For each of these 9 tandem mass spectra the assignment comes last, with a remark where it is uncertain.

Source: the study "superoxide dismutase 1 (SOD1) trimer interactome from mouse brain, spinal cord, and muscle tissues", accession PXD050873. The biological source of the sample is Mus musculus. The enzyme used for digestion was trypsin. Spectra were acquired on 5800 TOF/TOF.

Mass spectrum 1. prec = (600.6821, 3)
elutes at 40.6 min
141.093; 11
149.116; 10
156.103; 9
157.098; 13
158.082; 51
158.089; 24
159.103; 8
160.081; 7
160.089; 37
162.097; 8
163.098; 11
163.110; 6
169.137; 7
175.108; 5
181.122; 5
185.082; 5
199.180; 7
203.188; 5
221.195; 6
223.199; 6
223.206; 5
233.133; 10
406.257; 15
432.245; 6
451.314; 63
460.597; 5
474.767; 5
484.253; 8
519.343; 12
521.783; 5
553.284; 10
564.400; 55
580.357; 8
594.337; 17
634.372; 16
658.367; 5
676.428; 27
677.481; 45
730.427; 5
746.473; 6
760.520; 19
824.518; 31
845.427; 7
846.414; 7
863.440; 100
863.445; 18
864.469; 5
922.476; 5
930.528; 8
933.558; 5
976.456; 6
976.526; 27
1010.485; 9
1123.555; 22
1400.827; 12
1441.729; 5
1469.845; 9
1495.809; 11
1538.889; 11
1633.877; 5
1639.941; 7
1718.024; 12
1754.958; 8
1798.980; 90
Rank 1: (itraq8)-TLDNDIM(ox)LIK(itraq8)
Confidence in the match: confident, 99%
Chemical formula: C65[13C]14H138N18[15N]2O24S
Matched intensity: 41%
Bond coverage: 8 of 9
Precursor neutral mass: 1799.024 Da
Identified fragments:
| m/z | ion |
|---|---|
| 406.257 | b1 |
| 451.314 | y1 |
| 519.343 | b2 |
| 564.400 | y2 |
| 634.372 | b3 |
| 677.481 | y3 |
| 760.520 | y4-CH4SO |
| 824.518 | y4 |
| 845.427 | b5-H2O |
| 846.414 | b5-NH3 |
| 863.440 | b5 |
| 976.526 | b6 |
| 1123.555 | b7 |

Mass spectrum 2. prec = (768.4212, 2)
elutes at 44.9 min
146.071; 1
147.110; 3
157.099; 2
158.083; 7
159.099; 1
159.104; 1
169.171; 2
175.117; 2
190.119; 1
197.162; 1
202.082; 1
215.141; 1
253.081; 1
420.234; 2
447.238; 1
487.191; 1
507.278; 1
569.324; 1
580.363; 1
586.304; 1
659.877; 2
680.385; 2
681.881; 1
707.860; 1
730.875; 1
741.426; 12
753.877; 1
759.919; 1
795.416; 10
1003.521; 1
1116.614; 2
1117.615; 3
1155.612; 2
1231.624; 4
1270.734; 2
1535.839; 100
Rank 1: (itraq8)-DLFDPIIQDR
Confidence in the match: confident, 99%
Chemical formula: C62[13C]7H110N17[15N]O21
Matched intensity: 73%
Bond coverage: 5 of 9
From protein: Creatine kinase M-type (Ckm, P07310)
Precursor neutral mass: 1534.828 Da
Identified fragments:
| m/z | ion |
|---|---|
| 175.117 | y1 |
| 420.234 | b1 |
| 680.385 | b3 |
| 741.426 | y6 |
| 759.919 | prec-NH3++ |
| 795.416 | b4 |
| 1003.521 | y8 |
| 1116.614 | y9 |
| 1535.839 | prec |

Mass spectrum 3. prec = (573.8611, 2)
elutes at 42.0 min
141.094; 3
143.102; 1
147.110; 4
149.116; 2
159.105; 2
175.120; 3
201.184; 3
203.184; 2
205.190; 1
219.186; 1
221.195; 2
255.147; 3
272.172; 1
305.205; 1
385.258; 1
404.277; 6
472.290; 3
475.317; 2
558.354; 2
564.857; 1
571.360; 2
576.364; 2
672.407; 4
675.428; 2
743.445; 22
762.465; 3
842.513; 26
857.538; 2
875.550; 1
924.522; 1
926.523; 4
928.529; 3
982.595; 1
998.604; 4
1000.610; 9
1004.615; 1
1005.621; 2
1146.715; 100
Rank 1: (itraq8)-VATVSLPR
Confidence in the match: confident, 99%
Chemical formula: C44[13C]7H91N14[15N]O14
Matched intensity: 69%
Bond coverage: 7 of 7
From protein: Trypsin (P00761)
Precursor neutral mass: 1145.708 Da
Identified fragments:
| m/z | ion |
|---|---|
| 175.120 | y1 |
| 255.147 | y2-NH3 |
| 272.172 | y2 |
| 385.258 | y3 |
| 404.277 | b1 |
| 472.290 | y4 |
| 475.317 | b2 |
| 558.354 | b3-H2O |
| 564.857 | prec-H2O++ |
| 571.360 | y5 |
| 576.364 | b3 |
| 672.407 | y6 |
| 675.428 | b4 |
| 743.445 | y7 |
| 762.465 | b5 |
| 857.538 | b6-H2O |
| 875.550 | b6 |
| 1146.715 | prec |

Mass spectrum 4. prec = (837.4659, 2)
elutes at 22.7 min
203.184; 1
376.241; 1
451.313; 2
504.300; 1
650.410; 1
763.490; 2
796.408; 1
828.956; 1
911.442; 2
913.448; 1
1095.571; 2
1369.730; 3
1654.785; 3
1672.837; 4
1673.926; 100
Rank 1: (itraq8)-AQYEDIAQK(itraq8)
Confidence in the match: fairly confident, 90%
Chemical formula: C60[13C]14H120N18[15N]2O23
Matched intensity: 89%
Bond coverage: 6 of 8
Precursor neutral mass: 1672.917 Da
Identified fragments:
| m/z | ion |
|---|---|
| 376.241 | b1 |
| 451.313 | y1 |
| 504.300 | b2 |
| 650.410 | y3 |
| 763.490 | y4 |
| 796.408 | b4 |
| 828.956 | prec-NH3++ |
| 911.442 | b5 |
| 1673.926 | prec |

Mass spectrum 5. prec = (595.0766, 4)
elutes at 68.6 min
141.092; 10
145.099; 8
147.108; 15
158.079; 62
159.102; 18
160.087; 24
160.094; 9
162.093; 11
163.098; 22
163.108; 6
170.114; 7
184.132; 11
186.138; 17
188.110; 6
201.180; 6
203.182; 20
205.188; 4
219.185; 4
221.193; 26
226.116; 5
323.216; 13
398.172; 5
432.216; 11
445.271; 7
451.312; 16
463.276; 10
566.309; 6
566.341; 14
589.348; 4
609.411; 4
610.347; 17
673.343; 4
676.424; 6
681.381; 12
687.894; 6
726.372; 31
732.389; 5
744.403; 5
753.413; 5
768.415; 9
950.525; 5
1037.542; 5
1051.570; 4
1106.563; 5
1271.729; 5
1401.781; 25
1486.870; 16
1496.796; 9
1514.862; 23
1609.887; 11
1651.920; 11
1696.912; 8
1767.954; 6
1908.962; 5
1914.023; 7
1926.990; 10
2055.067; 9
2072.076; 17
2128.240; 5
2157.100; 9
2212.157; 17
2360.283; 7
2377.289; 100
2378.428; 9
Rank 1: not identified
Precursor neutral mass: 2376.277 Da

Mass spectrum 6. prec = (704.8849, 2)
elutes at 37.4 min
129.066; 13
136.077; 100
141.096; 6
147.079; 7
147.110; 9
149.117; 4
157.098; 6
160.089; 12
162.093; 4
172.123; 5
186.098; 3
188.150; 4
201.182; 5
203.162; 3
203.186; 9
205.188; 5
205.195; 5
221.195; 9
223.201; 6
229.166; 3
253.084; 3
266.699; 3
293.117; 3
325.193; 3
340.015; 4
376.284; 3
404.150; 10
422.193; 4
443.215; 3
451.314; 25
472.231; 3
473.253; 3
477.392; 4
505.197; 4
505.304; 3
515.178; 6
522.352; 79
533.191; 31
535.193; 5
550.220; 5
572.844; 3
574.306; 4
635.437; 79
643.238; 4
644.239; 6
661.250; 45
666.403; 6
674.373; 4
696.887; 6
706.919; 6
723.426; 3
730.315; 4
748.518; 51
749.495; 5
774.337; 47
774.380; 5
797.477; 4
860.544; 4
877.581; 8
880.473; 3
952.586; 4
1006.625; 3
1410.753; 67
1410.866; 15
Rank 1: unassigned
Precursor neutral mass: 1407.755 Da

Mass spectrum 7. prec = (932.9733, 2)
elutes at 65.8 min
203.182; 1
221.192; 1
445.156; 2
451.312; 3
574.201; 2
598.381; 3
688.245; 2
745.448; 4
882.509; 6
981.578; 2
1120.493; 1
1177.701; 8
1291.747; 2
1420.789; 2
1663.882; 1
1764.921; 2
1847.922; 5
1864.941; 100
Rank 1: (ac)-GEHSPDDNIIFFK(itraq8)
Confidence in the match: leaning, 65%
Runners-up: anything else, doubtful, 35%
Precursor neutral mass: 1863.932 Da
Identified fragments:
| m/z | ion |
|---|---|
| 451.312 | y1 |
| 598.381 | y2 |
| 745.448 | y3 |
| 1120.493 | b10 |
| 1864.941 | prec |

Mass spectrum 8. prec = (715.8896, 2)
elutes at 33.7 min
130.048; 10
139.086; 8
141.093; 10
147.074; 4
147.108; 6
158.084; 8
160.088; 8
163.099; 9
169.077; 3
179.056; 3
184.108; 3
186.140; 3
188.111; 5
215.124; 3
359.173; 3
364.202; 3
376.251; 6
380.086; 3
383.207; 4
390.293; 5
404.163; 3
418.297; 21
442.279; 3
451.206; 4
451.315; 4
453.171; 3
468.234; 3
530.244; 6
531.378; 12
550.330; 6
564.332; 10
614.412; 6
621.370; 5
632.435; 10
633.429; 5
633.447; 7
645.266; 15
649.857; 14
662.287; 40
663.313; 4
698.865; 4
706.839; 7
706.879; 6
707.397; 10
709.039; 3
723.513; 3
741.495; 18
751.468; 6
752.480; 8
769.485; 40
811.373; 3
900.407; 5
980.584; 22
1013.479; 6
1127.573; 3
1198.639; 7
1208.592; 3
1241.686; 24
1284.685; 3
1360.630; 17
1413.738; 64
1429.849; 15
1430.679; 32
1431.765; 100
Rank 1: none found
Precursor neutral mass: 1429.765 Da

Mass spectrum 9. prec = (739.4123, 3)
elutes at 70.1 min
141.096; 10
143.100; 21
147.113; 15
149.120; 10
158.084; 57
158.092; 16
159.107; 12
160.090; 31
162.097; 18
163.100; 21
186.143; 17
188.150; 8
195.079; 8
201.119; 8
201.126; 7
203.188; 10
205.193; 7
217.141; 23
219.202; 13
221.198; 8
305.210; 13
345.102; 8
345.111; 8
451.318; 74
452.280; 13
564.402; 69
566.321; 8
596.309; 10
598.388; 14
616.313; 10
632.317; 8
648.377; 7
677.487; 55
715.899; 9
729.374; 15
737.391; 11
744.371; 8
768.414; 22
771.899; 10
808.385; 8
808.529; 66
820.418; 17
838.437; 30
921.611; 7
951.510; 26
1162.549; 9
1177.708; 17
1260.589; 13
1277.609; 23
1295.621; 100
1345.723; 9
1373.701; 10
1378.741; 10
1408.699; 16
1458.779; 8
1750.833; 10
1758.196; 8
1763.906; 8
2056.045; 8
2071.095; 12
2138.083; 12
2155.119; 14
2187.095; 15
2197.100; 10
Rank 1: not identified
Precursor neutral mass: 2215.215 Da